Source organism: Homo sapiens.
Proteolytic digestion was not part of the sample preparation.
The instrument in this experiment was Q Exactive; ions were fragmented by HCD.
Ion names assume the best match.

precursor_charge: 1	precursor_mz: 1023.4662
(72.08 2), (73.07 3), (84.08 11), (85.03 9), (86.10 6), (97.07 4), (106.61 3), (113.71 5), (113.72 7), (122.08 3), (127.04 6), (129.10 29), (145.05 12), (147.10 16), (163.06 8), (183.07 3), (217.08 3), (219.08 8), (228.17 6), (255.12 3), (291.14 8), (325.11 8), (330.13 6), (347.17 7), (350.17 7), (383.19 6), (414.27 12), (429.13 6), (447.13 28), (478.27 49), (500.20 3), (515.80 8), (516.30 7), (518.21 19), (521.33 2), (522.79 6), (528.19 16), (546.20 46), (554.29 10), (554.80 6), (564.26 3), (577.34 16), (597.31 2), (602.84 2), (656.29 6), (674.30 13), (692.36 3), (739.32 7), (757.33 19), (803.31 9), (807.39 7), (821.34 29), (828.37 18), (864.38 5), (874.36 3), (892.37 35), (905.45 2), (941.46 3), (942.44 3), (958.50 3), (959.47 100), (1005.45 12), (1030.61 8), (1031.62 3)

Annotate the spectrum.
- y3, 350.17
- y4, 478.27
- y5, 577.34
- y6, 692.36
- y7, 807.39
- b2, 217.08
- b4, 447.13
- b5, 546.20
- b6, 674.30
- b7, 821.34
- b8, 892.37
- y4-CH4SO, 414.27
- b4-H2O, 429.13
- b5-H2O, 528.19
- b6-H2O, 656.29
- b7-CH4SO, 757.33
- b8-CH4SO, 828.37
- b8-H2O, 874.36
- a5, 518.21
- a8, 864.38
- precursor-CH4SO, 959.47
- precursor-H2O, 1005.45
- internal-VK, 228.17
- internal-DDV, 330.13
- internal-KM[+15.9949]A, 347.17
- immonium V, 72.08
- immonium K-NH3, 84.08
- immonium L/I, 86.10

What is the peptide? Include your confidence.
SEDDVKM[+15.9949]AL
Probability: 99%
Other candidates: none